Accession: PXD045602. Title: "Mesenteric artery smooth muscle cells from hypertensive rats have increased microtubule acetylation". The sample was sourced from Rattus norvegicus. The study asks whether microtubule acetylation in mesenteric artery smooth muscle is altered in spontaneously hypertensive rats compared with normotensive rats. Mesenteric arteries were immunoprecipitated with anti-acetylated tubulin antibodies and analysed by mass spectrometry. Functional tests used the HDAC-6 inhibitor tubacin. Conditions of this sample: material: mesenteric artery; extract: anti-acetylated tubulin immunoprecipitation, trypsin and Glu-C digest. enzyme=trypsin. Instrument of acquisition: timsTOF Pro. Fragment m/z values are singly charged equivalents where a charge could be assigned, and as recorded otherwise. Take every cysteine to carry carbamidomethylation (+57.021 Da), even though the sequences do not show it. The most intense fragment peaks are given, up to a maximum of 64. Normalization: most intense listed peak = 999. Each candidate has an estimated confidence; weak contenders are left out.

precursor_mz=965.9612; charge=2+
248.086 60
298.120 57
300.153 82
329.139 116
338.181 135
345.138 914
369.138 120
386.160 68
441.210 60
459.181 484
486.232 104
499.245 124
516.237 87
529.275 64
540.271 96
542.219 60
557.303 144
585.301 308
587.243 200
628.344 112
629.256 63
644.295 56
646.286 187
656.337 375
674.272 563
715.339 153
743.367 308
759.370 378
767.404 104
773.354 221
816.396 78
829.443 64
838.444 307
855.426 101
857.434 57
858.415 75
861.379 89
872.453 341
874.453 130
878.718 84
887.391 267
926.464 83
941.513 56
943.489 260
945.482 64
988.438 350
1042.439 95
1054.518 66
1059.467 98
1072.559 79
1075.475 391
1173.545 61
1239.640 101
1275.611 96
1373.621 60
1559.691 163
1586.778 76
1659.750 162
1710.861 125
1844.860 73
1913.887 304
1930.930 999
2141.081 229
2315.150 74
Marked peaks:
338.181: y2
773.354: y6
887.391: y8
988.438: y9
1075.475: y10
1275.611: y12
816.396: y15 2+
300.153: b3
486.232: b4
585.301: b5
656.337: b6
743.367: b7
943.489: b9
838.444: b8-H2O
557.303: a5
628.344: a6
1930.930: precursor
542.219: internal NTYY
What it could be:
1) GLEWVASISTGGGNTYYR - 99%
Modified residues: none
Elemental formula: C86H127N23O28
Monoisotopic mass: 1929.9221 Da
Error: -7.4 ppm
Bond coverage: 10 of 17
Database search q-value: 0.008
Neutral mass: 1929.908 Da
Order not fixed by the main ion series: G1-E3, G13-Y16, Y17-R18